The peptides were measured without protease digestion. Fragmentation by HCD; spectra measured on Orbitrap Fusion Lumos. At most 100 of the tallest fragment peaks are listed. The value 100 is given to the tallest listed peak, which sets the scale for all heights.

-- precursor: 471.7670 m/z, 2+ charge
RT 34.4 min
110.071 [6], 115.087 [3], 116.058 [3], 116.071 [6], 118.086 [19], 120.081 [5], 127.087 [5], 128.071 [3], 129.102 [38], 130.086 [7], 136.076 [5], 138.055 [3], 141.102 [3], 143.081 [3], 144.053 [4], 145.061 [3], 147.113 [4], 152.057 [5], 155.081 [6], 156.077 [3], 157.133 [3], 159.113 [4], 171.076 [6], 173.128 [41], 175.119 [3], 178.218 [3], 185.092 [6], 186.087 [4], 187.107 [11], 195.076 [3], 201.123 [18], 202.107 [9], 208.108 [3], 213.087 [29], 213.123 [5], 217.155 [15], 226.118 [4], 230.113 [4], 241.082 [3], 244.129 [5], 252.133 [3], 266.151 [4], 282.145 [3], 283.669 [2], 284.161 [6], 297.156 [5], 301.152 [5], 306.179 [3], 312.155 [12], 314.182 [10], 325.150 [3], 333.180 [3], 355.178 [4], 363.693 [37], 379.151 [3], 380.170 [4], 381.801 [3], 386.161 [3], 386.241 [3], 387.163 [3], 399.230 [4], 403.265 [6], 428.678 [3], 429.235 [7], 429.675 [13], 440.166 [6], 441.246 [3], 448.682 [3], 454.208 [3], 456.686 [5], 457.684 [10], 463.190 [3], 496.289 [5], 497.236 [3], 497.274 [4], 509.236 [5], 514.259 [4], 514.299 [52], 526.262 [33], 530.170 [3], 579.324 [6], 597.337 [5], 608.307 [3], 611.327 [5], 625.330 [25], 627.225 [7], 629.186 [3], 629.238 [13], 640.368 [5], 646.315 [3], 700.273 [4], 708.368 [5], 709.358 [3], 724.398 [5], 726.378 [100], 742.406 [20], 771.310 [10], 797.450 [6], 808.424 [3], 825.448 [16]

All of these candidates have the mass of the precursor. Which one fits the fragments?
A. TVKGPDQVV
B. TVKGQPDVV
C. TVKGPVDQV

Option B.

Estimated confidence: 99%
Fragment annotation: 726.378 = b7, 514.299 = b5, 173.128 = a2, 363.693 = b7++, 213.087 = PD internal, 742.406 = y7, 118.086 = y1, 201.123 = b2, 825.448 = b8, 217.155 = y2, 312.155 = PDV internal, 314.182 = KGQ internal, 429.235 = y4, 185.092 = PD-CO internal, 797.450 = a8, 724.398 = y7-H2O, 496.289 = b5-H2O, 708.368 = b7-H2O, 497.274 = b5-NH3, 186.087 = GQ internal, 355.178 = b7-NH3++, 226.118 = QP internal, 808.424 = b8-NH3, 306.179 = b6++, 709.358 = b7-NH3, 386.241 = b4